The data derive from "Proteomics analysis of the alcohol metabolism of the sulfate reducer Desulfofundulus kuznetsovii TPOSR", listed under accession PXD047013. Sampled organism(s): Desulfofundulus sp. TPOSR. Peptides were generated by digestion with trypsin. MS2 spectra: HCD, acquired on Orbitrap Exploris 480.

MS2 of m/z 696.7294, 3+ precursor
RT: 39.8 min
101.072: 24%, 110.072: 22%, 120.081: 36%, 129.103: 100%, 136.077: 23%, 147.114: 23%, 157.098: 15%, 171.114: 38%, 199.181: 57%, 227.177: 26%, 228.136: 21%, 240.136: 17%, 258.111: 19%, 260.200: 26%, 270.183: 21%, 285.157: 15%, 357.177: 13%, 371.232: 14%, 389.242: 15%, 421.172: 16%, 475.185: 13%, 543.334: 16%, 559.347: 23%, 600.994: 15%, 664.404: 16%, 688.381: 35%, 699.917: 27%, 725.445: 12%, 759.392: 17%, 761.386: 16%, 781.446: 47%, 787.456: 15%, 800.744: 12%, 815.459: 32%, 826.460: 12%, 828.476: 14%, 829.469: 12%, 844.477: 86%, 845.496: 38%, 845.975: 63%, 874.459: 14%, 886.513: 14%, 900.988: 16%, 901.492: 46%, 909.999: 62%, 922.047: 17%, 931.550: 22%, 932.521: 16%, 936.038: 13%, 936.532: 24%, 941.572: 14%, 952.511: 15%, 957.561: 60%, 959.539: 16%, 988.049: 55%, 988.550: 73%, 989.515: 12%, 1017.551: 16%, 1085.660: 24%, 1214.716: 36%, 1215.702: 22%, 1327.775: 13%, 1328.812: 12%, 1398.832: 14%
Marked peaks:
147.114  y1 +K
260.200  y2 +L
389.242  y3 +E
559.347  y5 +AV
688.381  y6 +E
787.456  y7 +V
844.477  y8 +G
957.561  y9 +L
1085.660  y10 +K
543.334  y10²⁺
1214.716  y11 +E
1327.775  y12 +I
664.404  y12²⁺
1398.832  y13 +A
699.917  y13²⁺
781.446  y14²⁺ +Y
845.975  y15²⁺ +E
909.999  y16²⁺ +Q
959.539  y17²⁺ +V
988.049  y18²⁺ +G
171.114  b2 +LG
270.183  b3 +V
761.386  b7
874.459  b8 +I
129.103  y1-H2O
371.232  y3-H2O
826.460  y8-H2O
900.988  y16-H2O²⁺
901.492  y16-NH3²⁺
157.098  internal-GV
228.136  internal-VQ
258.111  internal-QE
285.157  internal-GVQ
357.177  internal-VQE
421.172  internal-QEY
101.072  imm. Q
136.077  imm. Y
988.550  y18²⁺ isotope
Matches:
#1 LGVQEYAIEKLGVEAVELK (confidence 0.99)
PTMs: none
Formula: C95H158N22O30
Theoretical neutral mass: 2087.1514 Da
Error: +7.2 ppm
Backbone bonds with an ion: 17 of 18
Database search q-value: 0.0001
Neutral mass: 2087.166 Da
Residues the ladder does not order: A15-V16